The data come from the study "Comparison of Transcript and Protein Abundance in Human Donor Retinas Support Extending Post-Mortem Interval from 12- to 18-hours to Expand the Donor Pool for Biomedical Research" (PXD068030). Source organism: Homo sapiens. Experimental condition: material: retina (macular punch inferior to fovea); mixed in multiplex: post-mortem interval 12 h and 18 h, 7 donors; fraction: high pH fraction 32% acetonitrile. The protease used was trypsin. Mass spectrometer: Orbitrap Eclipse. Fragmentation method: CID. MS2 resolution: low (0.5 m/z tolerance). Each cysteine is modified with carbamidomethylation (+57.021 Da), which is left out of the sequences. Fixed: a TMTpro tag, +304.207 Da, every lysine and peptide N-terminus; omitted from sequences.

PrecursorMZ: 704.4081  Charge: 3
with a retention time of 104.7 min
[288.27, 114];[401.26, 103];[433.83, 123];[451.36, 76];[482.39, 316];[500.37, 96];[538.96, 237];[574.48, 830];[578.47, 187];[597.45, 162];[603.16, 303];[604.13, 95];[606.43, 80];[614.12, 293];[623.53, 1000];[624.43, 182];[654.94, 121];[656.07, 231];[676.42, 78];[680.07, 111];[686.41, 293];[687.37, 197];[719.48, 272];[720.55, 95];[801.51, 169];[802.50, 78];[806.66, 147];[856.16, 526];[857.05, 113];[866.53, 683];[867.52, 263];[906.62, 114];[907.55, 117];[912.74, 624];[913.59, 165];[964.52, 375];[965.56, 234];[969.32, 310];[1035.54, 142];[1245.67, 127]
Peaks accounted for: 288.27 = y2 +LR, 401.26 = y3 +L, 500.37 = y4 +V, 686.41 = y6 +GE, 801.51 = y7 +D, 964.52 = y8 +Y, 1035.54 = y9 +A, 1245.67 = y11 +PI, 623.53 = y11^2+, 606.43 = b3 +LTS, 719.48 = b4 +I, 866.53 = b5 +F, 433.83 = b5^2+, 538.96 = b7^2+ +PI, 574.48 = b8^2+ +A, 656.07 = b9^2+ +Y, 806.66 = b12^2+ +DGE, 856.16 = b13^2+ +V, 912.74 = b14^2+ +L, 969.32 = b15^2+ +L, 482.39 = y4-H2O, 578.47 = a3, 720.55 = b4 M+1, 802.50 = y7 M+1, 867.52 = b5 M+1, 965.56 = y8 M+1
Peptide matches: {"LTSIFPIAYDGEVLLR": "99%"}
Chemical formula: C93[13C]7H160N20[15N]2O27
Precursor error: +1.2 ppm
Matched intensity: 78%
Bond coverage: 11 of 15
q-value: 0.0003
Observed mass: 2110.202 Da
Stretches of unproven order: L1-S3, P6-I7, G11-E12